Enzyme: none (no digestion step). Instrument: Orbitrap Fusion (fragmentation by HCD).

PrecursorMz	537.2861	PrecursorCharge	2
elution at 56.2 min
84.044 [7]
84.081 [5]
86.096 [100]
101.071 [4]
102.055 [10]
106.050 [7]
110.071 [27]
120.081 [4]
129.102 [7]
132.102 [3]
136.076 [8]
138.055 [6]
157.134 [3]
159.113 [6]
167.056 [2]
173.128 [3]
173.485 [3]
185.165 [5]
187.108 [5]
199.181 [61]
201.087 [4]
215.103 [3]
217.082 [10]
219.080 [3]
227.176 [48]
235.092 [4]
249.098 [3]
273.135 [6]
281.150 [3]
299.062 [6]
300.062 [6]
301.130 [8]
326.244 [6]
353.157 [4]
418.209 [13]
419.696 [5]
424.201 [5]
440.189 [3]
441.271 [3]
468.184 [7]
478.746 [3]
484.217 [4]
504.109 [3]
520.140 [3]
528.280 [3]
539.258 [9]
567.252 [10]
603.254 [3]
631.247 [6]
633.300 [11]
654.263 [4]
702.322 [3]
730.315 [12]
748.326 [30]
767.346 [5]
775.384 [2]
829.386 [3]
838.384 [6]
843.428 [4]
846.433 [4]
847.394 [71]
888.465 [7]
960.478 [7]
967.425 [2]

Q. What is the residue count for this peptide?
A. Number of residues: 9.

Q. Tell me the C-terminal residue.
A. That is valine (V).

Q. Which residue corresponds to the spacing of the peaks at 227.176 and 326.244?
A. Observed 99.068, residue mass 99.068, matched to valine (V).

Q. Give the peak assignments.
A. {"imm(Q-NH3)": 84.04, "imm(L/I)": 86.10, "imm(Q)": 101.07, "imm(H)": 110.07, "imm(Y)": 136.08, "internal VD-CO": 187.11, "a2": 199.18, "internal VD": 215.10, "b2": 227.18, "internal HY-CO": 273.14, "y2": 281.15, "internal HY": 301.13, "b3": 326.24, "internal SQH": 353.16, "y3": 418.21, "y7(2+)": 424.20, "b4": 441.27, "internal DSQH": 468.18, "b8(2+)": 478.75, "parent-H2O(2+)": 528.28, "y5": 633.30, "y6-H2O": 730.32, "y6": 748.33, "y7-H2O": 829.39, "y7": 847.39, "y8": 960.48}

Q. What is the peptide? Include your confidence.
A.
1) LLVDSQHYV	almost certain, 99%

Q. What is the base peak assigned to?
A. What appears at m/z 86.096 is imm(L/I), namely the immonium ion of leucine or isoleucine.